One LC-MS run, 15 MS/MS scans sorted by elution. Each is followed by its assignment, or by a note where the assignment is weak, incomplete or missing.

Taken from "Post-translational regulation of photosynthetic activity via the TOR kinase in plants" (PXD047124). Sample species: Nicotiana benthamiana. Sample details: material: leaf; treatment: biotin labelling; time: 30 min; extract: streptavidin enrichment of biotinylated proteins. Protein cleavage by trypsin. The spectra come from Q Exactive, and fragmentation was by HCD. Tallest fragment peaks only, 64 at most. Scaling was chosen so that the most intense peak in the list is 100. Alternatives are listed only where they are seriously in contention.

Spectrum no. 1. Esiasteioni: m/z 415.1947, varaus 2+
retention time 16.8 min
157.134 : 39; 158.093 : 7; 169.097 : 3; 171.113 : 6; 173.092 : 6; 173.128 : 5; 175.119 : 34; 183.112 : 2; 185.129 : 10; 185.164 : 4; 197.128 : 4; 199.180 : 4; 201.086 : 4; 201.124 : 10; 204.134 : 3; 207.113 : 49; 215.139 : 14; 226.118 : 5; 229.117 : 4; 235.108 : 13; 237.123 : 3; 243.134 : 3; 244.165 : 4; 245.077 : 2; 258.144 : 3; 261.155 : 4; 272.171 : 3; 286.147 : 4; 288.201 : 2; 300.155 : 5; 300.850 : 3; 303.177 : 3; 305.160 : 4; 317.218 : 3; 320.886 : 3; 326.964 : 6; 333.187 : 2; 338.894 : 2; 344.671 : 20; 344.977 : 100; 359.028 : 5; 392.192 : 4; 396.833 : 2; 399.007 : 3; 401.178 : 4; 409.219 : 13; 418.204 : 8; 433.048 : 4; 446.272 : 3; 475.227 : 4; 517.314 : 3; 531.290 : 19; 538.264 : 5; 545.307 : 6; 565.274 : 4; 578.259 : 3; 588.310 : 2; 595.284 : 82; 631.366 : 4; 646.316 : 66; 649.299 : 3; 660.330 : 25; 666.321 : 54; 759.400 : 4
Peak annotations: 175.119 -> y1 +R, 409.219 -> y3 +SF, 538.264 -> y4 +E, 595.284 -> y5 +G, 666.321 -> y6 +A, 235.108 -> b2 +YA, 158.093 -> y1-NH3, 305.160 -> y2-NH3, 392.192 -> y3-NH3, 578.259 -> y5-NH3, 649.299 -> y6-NH3, 207.113 -> a2
Candidates:
- YAGESFR	99%
Error: -2.1 ppm
Share of listed intensity explained: 37%

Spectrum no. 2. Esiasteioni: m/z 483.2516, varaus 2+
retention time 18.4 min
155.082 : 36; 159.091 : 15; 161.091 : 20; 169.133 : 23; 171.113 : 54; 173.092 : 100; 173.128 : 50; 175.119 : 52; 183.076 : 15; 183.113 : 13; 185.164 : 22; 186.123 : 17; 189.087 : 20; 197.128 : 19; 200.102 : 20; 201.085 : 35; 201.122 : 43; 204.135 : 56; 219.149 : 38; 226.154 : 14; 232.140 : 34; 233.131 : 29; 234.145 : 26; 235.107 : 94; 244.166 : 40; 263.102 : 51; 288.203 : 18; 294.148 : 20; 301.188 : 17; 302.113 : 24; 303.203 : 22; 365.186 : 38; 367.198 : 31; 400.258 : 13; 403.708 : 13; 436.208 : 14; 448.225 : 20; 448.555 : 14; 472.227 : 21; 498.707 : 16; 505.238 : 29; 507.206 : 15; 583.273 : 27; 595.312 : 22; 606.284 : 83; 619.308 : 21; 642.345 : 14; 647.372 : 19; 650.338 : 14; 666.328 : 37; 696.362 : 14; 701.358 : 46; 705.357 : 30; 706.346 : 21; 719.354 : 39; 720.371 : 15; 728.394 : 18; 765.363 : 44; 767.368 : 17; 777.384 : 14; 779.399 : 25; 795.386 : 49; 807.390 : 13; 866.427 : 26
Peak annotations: none made
Candidates: unassigned

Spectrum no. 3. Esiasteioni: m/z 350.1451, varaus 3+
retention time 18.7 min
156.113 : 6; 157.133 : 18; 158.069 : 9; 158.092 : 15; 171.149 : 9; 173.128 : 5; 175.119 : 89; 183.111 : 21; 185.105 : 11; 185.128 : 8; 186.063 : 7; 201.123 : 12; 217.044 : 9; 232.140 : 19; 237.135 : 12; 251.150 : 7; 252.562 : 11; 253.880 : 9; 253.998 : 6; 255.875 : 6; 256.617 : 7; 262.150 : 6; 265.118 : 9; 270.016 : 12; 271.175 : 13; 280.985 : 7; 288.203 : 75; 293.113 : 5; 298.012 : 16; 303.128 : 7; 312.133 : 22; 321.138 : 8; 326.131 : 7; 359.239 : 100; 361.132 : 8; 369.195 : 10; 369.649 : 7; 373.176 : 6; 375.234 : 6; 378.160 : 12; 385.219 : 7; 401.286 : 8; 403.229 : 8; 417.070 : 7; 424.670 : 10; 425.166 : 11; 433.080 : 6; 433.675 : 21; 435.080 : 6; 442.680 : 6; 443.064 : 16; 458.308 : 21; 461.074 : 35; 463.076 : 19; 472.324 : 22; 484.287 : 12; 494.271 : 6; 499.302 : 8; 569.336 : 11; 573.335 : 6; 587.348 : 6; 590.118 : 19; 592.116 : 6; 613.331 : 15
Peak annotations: none made
Candidates: no peptide assigned

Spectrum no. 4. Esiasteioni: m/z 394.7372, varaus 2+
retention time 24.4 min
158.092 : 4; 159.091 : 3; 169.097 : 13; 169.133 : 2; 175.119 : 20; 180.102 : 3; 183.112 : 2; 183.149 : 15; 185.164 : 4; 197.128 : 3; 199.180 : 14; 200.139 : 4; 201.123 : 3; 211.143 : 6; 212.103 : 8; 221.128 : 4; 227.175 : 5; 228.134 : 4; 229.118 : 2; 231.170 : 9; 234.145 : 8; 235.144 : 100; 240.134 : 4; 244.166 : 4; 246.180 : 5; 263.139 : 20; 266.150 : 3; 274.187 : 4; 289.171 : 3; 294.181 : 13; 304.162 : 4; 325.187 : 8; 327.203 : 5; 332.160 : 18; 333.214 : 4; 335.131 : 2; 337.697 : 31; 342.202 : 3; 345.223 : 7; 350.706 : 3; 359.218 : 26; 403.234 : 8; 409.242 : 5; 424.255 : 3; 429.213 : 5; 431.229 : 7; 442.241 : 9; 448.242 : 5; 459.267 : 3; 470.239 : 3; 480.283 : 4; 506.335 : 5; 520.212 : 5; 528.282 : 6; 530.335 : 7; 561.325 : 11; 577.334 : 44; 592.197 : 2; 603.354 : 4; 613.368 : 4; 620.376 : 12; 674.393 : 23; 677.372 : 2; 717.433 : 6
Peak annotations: 294.181 -> y2 +FK, 506.335 -> y4 +LV, 620.376 -> y5 +N, 717.433 -> y6 +P, 359.218 -> y6(2+), 169.097 -> b2 +AP, 603.354 -> y5-NH3, 350.706 -> y6-NH3(2+)
Candidates:
- APNLVFK	55%

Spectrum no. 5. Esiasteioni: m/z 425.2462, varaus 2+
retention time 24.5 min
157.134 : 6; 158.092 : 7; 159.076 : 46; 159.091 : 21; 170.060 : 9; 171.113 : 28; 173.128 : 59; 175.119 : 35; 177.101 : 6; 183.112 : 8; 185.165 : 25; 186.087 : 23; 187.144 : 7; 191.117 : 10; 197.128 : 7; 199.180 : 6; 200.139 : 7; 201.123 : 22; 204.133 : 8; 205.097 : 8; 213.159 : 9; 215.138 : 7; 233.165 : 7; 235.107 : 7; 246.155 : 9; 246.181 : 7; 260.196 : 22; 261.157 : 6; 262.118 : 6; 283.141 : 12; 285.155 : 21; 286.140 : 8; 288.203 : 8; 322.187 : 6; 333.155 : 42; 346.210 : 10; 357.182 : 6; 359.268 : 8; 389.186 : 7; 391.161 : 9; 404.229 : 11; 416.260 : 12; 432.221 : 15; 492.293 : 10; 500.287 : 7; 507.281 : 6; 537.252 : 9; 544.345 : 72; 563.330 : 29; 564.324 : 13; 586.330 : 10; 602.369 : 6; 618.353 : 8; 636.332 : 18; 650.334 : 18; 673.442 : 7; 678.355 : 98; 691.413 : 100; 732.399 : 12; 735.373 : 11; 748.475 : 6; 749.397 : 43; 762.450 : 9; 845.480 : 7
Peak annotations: 260.196 -> y2 +LK, 359.268 -> y3 +V, 544.345 -> y5 +GQ, 691.413 -> y6 +F, 346.210 -> y6(2+), 762.450 -> y7 +A, 159.076 -> b2 +SA, 285.155 -> int GQV, 333.155 -> int FGQ, 432.221 -> int FGQV
Candidates:
- SAFGQVLK	75%

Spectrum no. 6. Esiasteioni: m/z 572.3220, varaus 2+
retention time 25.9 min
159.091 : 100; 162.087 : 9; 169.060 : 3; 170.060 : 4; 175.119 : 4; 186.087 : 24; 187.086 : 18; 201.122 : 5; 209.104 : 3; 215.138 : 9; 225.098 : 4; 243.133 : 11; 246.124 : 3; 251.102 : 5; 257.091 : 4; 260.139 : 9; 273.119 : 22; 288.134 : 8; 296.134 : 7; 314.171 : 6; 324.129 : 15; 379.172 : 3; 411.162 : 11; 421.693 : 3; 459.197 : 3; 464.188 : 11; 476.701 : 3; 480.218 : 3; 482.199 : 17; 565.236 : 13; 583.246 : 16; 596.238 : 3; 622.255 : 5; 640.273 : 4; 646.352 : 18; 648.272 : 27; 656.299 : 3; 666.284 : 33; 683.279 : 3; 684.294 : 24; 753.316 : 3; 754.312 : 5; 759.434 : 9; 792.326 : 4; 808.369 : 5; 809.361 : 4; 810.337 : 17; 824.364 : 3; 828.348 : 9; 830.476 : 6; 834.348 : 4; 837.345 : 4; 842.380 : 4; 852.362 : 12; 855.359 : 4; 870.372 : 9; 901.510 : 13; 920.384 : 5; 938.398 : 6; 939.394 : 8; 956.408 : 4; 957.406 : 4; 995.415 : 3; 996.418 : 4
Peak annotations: 175.119 -> y1 +R, 646.352 -> y6, 759.434 -> y7 +L, 830.476 -> y8 +A, 901.510 -> y9 +A, 243.133 -> b2 +LE, 314.171 -> b3 +A, 215.138 -> a2
Candidates:
- LEAALGATEIR	90%
Error: -0.1 ppm
Share of listed intensity explained: 12%

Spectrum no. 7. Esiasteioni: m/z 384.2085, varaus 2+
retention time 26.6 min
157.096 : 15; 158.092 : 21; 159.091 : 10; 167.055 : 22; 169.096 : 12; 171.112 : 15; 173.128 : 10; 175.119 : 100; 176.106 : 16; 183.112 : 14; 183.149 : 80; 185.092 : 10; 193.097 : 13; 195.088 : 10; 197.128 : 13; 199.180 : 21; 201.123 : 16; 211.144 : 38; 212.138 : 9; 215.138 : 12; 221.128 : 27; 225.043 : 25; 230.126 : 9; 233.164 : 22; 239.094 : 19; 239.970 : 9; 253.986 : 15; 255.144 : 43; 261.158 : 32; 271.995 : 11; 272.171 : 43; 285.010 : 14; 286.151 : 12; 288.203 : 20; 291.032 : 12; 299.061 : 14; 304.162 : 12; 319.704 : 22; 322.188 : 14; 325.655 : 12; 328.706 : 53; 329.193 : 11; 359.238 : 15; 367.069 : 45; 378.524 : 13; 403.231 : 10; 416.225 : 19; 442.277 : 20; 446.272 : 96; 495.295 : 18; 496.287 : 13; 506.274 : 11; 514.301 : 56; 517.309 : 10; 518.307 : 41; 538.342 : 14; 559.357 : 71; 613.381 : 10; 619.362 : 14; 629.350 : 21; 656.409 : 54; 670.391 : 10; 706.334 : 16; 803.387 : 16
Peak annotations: none made
Candidates: no confident match

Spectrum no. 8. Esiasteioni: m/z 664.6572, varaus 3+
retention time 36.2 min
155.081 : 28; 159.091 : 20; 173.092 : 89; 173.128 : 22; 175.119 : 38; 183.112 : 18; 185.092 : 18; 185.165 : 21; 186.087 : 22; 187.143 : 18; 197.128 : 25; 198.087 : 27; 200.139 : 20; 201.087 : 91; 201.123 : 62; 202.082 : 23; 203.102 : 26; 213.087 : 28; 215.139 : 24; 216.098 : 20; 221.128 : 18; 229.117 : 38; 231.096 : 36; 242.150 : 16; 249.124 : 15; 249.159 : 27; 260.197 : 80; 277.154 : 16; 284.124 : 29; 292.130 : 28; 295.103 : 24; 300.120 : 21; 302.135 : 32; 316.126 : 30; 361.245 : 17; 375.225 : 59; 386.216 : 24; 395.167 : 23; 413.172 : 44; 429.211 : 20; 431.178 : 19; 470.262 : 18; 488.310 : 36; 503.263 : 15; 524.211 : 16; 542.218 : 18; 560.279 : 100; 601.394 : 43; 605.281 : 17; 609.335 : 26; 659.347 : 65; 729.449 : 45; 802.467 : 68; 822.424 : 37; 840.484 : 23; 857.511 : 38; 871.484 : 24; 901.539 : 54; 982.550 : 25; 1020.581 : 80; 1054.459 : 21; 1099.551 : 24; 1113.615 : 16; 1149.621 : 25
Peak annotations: none made
Candidates: unknown

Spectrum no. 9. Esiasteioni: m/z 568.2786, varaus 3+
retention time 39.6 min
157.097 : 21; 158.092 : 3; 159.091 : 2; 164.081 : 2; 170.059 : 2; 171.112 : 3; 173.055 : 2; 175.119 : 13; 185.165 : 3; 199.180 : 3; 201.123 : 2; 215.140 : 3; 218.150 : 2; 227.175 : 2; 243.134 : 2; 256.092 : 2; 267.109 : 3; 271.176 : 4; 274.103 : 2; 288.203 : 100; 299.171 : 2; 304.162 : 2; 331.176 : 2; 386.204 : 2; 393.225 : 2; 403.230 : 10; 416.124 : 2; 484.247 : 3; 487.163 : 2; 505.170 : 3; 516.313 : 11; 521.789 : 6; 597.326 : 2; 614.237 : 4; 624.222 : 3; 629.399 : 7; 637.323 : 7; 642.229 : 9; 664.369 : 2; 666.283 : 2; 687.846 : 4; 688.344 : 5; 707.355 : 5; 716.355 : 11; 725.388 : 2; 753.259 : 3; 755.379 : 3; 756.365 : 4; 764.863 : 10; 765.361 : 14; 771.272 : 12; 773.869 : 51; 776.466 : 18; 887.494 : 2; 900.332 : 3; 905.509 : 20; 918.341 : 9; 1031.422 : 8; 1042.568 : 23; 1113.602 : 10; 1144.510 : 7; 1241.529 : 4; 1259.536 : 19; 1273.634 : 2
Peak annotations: none made
Candidates: no reliable match

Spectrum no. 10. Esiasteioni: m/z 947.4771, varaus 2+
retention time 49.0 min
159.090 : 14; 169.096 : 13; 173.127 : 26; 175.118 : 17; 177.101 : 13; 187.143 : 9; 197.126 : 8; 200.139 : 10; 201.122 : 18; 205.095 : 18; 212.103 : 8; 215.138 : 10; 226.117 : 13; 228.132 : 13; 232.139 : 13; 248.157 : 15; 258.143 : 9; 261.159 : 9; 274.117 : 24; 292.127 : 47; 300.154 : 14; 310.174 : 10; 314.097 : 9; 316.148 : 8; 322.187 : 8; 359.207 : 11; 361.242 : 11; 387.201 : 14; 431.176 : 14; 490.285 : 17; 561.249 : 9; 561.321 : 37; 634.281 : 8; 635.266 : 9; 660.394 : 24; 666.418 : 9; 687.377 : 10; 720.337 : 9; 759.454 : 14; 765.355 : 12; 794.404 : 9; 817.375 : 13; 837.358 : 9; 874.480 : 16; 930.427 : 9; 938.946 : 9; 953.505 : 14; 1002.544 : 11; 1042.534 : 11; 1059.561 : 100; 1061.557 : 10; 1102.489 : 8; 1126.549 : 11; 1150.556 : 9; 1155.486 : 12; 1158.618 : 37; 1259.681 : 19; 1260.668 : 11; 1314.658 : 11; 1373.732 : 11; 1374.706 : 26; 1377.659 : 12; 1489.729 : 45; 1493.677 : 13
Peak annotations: 248.157 -> y2 +TK, 361.242 -> y3 +L, 490.285 -> y4 +E, 561.321 -> y5 +A, 660.394 -> y6 +V, 759.454 -> y7 +V, 874.480 -> y8 +D, 1002.544 -> y9 +Q, 1059.561 -> y10 +G, 1158.618 -> y11 +V, 1259.681 -> y12 +T, 1374.706 -> y13 +D, 1489.729 -> y14 +D, 205.095 -> b2 +GF, 292.127 -> b3 +S, 635.266 -> b6 +IDD, 1042.534 -> y10-NH3, 274.117 -> b3-H2O, 387.201 -> b4-H2O, 817.375 -> b8-H2O, 177.101 -> a2, 938.946 -> p-NH3(2+), 173.127 -> int SI-CO, 187.143 -> int LT-CO, 197.126 -> int LT-H2O, 201.122 -> int SI, 215.138 -> int LT, 258.143 -> int TVG, 300.154 -> int VAE, 316.148 -> int SID, 431.176 -> int SIDD
Candidates:
- GFSIDDTVGQDVVAELTK	99%
Error: +1.5 ppm
Share of listed intensity explained: 65%

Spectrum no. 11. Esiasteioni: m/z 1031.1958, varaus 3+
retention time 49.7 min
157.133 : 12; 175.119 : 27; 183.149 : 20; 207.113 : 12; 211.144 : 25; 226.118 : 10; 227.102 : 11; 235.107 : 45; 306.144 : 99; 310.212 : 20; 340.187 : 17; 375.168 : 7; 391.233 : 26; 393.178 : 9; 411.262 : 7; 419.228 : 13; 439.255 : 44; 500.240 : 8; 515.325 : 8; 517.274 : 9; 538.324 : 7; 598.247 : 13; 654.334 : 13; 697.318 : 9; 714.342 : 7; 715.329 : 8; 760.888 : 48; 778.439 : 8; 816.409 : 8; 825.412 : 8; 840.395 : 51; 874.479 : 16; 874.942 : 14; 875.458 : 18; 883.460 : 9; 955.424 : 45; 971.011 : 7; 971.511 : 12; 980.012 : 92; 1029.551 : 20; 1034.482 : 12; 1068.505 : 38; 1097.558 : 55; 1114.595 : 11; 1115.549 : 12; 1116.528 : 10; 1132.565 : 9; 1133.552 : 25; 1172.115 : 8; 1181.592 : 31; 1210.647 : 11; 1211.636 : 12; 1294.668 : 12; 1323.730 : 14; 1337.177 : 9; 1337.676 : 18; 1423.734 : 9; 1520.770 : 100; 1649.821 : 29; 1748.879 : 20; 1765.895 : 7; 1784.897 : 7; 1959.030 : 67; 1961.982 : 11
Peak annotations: none made
Candidates: no reliable match
Part of the spectrum fits: YAAISQDNGLVPIVEPEILLDGEHNIDR [z=3] - 175.119 -> y1, 235.107 -> b2, 306.144 -> b3, 419.228 -> b4, 517.274 -> y4, 654.334 -> y5, 840.395 -> y7, 955.424 -> y8, 1068.505 -> y9, 1132.565 -> b11, 1181.592 -> y10, 1294.668 -> y11, 1520.770 -> y13, 1649.821 -> y14, 1748.879 -> y15, 1959.030 -> y17

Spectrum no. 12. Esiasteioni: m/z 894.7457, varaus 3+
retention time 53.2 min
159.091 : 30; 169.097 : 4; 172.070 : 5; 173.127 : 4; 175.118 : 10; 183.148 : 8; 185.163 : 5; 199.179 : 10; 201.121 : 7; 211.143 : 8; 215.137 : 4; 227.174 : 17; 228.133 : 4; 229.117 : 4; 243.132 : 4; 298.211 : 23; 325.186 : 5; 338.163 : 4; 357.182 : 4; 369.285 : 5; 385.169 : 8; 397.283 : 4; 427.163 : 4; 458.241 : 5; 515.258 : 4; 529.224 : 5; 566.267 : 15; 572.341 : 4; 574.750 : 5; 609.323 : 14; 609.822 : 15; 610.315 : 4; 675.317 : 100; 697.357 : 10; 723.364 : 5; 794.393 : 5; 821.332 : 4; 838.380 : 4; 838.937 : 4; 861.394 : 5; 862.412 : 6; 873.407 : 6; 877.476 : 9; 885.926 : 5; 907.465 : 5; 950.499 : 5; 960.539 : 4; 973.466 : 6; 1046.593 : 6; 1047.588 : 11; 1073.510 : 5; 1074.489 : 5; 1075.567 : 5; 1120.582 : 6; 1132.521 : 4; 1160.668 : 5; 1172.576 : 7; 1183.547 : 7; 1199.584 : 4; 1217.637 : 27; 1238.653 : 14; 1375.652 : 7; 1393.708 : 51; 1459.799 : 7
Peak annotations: none made
Candidates: none found

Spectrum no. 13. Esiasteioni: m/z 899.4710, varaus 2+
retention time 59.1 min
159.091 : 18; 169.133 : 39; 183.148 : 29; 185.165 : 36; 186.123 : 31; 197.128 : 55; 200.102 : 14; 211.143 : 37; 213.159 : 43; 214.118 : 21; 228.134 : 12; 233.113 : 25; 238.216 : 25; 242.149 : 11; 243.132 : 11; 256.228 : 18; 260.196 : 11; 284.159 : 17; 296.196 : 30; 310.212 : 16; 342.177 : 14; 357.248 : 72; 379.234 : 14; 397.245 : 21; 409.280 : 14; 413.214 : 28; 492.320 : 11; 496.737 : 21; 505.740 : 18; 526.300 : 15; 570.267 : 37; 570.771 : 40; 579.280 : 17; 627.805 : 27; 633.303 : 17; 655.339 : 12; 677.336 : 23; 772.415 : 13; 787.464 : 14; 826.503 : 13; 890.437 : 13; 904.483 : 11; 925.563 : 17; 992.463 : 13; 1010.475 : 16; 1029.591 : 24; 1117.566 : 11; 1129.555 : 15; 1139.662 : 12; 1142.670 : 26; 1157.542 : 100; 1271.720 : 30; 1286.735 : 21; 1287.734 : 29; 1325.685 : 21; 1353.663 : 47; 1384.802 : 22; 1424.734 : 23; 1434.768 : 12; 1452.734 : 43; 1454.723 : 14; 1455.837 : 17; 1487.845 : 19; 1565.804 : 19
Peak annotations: none made
Candidates: not identified

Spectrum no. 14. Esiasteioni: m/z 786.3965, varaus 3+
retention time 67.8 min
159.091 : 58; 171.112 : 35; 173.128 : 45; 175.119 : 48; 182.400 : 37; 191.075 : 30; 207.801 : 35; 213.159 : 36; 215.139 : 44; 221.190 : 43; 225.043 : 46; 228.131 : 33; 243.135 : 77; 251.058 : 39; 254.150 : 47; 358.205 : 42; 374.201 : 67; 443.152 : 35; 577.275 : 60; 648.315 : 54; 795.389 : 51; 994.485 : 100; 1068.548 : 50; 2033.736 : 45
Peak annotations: none made
Candidates: not identified

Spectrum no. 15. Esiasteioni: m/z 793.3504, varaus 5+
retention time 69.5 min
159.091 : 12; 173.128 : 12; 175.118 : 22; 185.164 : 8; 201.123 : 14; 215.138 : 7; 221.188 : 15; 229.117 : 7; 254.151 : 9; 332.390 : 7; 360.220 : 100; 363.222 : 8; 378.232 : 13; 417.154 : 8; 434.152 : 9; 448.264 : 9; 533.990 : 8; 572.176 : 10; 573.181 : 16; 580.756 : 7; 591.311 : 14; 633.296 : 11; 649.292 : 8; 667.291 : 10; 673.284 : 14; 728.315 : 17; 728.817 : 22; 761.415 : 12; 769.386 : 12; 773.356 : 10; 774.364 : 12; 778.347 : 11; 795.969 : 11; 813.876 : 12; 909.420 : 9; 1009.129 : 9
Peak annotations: none made
Candidates: unidentified